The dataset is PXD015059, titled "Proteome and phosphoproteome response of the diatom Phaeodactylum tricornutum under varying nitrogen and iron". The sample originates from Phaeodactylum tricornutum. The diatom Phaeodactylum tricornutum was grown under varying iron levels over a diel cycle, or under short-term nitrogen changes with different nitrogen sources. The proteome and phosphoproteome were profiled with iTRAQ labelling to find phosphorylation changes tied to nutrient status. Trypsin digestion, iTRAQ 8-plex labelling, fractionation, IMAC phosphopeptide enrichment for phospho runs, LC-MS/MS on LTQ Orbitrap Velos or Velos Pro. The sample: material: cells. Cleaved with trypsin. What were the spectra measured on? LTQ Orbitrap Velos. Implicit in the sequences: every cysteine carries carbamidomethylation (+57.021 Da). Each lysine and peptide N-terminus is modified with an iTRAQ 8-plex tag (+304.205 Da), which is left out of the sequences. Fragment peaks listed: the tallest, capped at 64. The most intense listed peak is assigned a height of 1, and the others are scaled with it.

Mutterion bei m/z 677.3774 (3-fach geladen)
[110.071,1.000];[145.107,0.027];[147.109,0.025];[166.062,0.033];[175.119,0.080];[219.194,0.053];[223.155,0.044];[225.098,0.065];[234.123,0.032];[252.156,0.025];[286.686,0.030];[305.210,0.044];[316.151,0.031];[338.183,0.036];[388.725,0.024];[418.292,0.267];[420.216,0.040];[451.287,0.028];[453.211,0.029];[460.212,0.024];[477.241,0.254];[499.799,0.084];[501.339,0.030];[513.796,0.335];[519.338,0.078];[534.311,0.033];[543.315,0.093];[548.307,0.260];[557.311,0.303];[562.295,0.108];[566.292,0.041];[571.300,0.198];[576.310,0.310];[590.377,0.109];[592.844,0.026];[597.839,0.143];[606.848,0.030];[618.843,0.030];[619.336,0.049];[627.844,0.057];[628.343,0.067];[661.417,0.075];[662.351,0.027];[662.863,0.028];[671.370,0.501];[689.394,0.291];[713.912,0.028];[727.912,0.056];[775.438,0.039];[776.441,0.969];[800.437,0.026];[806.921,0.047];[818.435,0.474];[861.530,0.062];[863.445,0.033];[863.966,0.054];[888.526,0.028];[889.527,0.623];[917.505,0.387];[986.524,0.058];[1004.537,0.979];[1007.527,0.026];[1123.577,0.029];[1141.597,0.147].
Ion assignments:
* 175.119 = y1 +R
* 420.216 = y4 +GST
* 477.241 = y5 +G
* 576.310 = y6 +V
* 689.394 = y7 +I
* 818.435 = y8 +E
* 917.505 = y9 +V
* 1004.537 = y10 +S
* 1141.597 = y11 +H
* 571.300 = y11^2
* 627.844 = y12^2 +L
* 806.921 = y16^2
* 418.292 = b1 +L
* 519.338 = b2 +T
* 590.377 = b3 +A
* 661.417 = b4 +A
* 776.441 = b5 +D
* 889.527 = b6 +L
* 513.796 = b7^2 +H
* 557.311 = b8^2 +S
* 606.848 = b9^2 +V
* 671.370 = b10^2 +E
* 727.912 = b11^2 +I
* 460.212 = y5-17
* 986.524 = y10-18
* 1123.577 = y11-18
* 562.295 = y11-18^2
* 618.843 = y12-18^2
* 619.336 = y12-17^2
* 501.339 = b2-18
* 548.307 = b8-18^2
* 597.839 = b9-18^2
* 861.530 = a6
* 225.098 = int. HS
* 316.151 = int. SVE
* 338.183 = int. LHS
* 453.211 = int. DLHS
* 110.071 = H immonium
* 305.210 = whole tag
* 628.343 = y12^2 iso1
Possible identities:
* LTAADLHSVEIVGGSTR, 99%
Mods: only the fixed ones | Precursor mass error: -0.3 ppm | Share of listed intensity explained: 91% | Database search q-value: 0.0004 | From protein: Heat shock protein Hsp70 (HSP70F, B7GE61) | Taxon: Phaeodactylum tricornutum